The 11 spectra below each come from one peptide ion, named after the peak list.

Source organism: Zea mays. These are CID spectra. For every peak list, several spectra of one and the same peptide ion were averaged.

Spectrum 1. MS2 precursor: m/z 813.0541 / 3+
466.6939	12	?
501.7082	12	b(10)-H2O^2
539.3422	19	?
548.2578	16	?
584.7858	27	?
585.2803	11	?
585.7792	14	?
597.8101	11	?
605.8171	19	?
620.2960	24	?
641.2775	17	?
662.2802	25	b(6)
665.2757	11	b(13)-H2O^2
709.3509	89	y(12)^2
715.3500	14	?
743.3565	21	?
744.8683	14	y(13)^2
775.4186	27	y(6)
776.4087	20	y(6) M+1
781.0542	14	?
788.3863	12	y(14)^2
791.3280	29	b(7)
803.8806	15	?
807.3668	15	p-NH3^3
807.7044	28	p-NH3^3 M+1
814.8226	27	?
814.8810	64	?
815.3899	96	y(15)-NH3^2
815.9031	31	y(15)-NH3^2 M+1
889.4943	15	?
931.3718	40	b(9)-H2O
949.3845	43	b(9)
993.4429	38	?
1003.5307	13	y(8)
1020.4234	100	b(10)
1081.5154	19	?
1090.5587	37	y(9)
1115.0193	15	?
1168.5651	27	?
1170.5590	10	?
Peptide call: RGDFADEASAPTESDIEETLKR
ID confidence: 0.90
Backbone bonds with an ion: 8 of 21

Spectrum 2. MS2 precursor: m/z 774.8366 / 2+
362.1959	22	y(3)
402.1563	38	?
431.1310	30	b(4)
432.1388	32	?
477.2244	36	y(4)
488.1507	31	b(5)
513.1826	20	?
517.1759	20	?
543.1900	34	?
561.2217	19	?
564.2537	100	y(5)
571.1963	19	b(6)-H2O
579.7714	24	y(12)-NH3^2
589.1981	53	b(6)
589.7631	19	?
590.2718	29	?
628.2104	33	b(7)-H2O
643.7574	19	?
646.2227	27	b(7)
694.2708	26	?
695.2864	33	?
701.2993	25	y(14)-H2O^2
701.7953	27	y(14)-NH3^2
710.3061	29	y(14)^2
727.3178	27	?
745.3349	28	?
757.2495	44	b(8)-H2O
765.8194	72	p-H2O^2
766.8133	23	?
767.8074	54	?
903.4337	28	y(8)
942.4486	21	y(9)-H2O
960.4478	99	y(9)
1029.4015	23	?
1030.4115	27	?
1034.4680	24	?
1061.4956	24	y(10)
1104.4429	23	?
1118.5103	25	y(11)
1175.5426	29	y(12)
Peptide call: (ac)-SDEGGTGEPLSDSQK
ID confidence: 0.99
Backbone bonds with an ion: 9 of 14

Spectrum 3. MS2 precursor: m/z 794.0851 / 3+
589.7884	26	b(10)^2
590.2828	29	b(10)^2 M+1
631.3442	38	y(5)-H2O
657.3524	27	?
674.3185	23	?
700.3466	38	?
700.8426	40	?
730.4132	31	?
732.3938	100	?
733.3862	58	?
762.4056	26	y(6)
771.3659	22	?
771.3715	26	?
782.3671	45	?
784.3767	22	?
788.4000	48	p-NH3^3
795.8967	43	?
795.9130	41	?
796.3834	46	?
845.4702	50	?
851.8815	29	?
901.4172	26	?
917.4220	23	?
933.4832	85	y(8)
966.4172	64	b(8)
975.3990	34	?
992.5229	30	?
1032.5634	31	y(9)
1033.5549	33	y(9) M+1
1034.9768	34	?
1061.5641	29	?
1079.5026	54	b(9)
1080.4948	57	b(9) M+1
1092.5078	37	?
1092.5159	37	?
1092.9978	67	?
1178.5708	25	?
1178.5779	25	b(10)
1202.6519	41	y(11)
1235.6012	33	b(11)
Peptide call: RFVEDFGDLVGLVGNLDLHHK
ID confidence: 0.90
Backbone bonds with an ion: 7 of 20

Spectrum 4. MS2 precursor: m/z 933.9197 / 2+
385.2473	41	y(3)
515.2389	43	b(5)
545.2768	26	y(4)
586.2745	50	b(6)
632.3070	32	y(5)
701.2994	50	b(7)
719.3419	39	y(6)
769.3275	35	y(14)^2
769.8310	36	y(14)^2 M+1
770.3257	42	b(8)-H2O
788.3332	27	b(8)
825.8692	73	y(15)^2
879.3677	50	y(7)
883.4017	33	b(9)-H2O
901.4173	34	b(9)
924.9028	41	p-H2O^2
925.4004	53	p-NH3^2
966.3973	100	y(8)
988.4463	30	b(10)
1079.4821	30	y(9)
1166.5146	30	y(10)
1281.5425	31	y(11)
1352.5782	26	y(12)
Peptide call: SELGQADSLSC(cam)SSC(cam)PIR
ID confidence: 0.99
Backbone bonds with an ion: 12 of 16

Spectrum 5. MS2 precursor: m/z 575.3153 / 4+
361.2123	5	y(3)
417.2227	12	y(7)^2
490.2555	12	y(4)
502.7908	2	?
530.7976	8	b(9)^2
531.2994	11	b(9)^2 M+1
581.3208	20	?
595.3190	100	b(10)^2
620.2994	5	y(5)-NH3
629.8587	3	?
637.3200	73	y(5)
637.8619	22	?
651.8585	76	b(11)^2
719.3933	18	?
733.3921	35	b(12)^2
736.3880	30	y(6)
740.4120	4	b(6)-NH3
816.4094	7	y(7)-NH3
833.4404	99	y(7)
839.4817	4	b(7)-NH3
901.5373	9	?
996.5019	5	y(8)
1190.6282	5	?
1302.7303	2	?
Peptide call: RRPLFSVFGELYPVFESVR
ID confidence: 0.90
Backbone bonds with an ion: 8 of 18

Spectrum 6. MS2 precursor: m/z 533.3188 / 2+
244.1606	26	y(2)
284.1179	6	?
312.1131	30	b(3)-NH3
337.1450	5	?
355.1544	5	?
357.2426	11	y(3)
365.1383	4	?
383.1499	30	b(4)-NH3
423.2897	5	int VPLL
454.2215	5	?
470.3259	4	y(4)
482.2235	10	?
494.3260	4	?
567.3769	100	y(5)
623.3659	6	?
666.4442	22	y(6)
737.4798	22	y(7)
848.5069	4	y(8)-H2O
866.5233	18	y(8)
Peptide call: QAEAVPLLPK
ID confidence: 0.99
Backbone bonds with an ion: 7 of 9

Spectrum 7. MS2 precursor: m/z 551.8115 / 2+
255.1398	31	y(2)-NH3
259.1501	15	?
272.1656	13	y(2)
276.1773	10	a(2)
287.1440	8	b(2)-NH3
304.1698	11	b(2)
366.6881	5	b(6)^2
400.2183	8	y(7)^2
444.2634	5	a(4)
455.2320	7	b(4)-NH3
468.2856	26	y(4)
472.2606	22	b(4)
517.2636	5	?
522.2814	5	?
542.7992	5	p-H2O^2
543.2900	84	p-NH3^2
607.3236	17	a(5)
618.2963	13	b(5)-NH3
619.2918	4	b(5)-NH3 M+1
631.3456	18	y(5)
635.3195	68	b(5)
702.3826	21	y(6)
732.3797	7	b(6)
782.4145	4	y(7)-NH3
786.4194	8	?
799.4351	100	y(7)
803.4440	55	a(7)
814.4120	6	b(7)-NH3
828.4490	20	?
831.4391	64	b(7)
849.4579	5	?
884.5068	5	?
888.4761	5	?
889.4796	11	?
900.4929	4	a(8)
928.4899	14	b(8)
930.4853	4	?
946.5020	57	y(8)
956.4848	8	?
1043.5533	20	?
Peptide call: RFPAYPVPR
ID confidence: 0.99
Backbone bonds with an ion: 8 of 8

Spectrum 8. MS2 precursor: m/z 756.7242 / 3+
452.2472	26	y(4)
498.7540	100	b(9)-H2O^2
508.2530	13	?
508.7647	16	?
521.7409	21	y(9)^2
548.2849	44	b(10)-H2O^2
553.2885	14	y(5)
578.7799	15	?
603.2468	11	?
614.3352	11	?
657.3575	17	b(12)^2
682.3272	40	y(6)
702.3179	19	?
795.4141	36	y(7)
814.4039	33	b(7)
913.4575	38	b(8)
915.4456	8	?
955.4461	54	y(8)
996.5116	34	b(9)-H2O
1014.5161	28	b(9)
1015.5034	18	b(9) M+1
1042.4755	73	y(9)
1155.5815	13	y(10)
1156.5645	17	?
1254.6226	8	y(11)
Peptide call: TEHYAVLVTVLSC(cam)LETAFSK
ID confidence: 0.99
Backbone bonds with an ion: 10 of 19

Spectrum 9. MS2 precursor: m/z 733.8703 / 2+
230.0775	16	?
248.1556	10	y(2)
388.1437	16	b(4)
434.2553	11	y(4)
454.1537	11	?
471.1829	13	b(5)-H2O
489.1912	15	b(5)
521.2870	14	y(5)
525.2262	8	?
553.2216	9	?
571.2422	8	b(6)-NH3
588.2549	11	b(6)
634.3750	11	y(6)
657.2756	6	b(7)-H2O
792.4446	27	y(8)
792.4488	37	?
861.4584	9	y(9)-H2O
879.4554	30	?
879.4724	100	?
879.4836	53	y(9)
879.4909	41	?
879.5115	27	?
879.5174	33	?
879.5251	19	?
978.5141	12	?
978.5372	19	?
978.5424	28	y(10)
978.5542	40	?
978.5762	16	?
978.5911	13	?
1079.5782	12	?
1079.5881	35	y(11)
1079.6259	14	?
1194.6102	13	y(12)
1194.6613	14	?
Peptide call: SANDTVSGTLSSVTK
ID confidence: 0.99
Backbone bonds with an ion: 9 of 14

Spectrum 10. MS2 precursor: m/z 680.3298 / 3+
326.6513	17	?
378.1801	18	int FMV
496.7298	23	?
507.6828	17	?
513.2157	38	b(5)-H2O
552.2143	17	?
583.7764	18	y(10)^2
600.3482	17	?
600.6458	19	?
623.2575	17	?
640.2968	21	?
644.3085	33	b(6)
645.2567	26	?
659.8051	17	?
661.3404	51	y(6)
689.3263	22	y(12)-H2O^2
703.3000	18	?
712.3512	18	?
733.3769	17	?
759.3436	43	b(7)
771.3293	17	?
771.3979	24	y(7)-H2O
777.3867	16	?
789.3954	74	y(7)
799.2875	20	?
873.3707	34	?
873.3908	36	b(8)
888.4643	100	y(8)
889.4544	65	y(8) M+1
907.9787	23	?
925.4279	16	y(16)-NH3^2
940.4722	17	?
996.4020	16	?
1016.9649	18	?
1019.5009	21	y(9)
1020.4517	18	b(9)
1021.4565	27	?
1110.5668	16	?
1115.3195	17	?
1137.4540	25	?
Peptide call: TAQTEIDNFMVQQLDGTK
ID confidence: 0.90
Backbone bonds with an ion: 7 of 17
From protein: Enolase 2 (ENO2, P42895)
Protein's organism: Zea mays

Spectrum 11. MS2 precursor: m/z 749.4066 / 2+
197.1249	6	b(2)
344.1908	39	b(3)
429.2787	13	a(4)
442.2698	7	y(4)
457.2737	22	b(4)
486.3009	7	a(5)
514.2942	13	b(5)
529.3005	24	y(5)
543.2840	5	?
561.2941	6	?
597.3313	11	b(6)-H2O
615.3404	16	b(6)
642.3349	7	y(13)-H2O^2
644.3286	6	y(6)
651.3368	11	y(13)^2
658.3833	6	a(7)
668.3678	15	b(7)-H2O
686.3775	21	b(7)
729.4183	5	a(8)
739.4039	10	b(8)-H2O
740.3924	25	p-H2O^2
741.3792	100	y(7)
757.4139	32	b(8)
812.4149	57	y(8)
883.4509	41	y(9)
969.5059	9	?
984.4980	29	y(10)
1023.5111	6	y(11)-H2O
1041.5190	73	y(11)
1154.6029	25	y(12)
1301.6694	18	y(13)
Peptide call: PVFLGTAAPDSPLGR
ID confidence: 0.99
Backbone bonds with an ion: 10 of 14